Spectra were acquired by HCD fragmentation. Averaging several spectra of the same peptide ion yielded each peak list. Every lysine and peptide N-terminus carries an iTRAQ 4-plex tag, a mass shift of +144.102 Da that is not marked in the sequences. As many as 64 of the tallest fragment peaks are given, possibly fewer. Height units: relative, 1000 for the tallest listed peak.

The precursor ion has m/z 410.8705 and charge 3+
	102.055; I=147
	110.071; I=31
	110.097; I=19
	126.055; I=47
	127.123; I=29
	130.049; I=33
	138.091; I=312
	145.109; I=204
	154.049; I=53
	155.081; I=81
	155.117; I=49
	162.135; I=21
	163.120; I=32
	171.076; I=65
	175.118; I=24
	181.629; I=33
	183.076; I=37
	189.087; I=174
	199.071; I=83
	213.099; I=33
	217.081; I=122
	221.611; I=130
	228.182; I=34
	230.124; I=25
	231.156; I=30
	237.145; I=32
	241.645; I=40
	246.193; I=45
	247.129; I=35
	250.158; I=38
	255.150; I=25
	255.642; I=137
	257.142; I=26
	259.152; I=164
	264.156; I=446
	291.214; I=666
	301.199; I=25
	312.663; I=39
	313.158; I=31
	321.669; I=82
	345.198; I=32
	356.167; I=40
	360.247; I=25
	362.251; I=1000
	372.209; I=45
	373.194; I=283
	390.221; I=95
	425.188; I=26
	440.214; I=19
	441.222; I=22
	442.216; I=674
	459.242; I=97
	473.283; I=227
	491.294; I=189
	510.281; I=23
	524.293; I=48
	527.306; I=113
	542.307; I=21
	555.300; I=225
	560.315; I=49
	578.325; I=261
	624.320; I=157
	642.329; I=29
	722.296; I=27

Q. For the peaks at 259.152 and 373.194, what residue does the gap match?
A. Gap: 114.042 | Match: asparagine (N) | Residue mass: 114.043

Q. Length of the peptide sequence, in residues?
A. 8 amino acid residues.

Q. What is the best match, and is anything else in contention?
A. NNS[Phospho]ISEAK 99%

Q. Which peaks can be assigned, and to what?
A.
y1 +K 291.214
y2 +A 362.251
y2++ 181.629
y3 +E 491.294
y4 +S 578.325
b1 +N 259.152
b2 +N 373.194
y3-H2O 473.283
y3-H2O++ 237.145
y4-H2O 560.315
b2-NH3 356.167
b3-H3PO4 442.216
b4-H3PO4 555.300
b5-H3PO4 642.329
b5-H2O 722.296
a1 231.156
a2 345.198
SE-CO internal 189.087
SE-H2O internal 199.071
SE internal 217.081
immonium E 102.055
intact tag 145.109

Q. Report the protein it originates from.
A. 1-phosphatidylinositol 4,5-bisphosphate phosphodiesterase beta-3 (Plcb3, P51432), residues 1103 to 1110.

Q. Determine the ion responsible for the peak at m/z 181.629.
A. The ion y2++ accounts for m/z 181.629: the last 2 residues (AK), charge 2+.

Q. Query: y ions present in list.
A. y1, y2, y3 and y4.